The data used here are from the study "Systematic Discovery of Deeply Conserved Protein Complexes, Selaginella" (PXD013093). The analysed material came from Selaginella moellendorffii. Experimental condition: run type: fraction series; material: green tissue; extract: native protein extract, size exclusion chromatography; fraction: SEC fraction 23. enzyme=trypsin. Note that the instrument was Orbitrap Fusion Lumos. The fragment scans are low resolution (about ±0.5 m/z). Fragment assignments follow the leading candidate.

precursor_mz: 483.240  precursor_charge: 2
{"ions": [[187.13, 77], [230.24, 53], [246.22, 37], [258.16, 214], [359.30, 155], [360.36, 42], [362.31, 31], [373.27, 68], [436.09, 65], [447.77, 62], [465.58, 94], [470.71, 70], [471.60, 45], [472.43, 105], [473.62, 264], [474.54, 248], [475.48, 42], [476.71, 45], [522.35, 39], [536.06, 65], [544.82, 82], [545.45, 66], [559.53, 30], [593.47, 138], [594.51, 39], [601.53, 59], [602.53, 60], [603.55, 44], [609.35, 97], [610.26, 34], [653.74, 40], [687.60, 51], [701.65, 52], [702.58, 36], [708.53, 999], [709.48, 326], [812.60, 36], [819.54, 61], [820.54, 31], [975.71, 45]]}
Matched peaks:
708.53,y(6)
709.48,y(6) iso1
258.16,b(2)
593.47,y(5)
373.27,b(3)
545.45,a(5)
819.54,b(7)
230.24,a(2)
522.35,y(4)
594.51,y(5) iso1
246.22,y(2)
820.54,b(7) iso1
Best match: AWDAEFVK
Match confidence: 0.99
Other possibilities: none
Mods: none | Formula: C46H64N10O13 | Matched intensity: 50% | Protein match: SKP1-like protein (SKP1-1, D8S106) | Location: 82-89 | Observed mass: 964.465 Da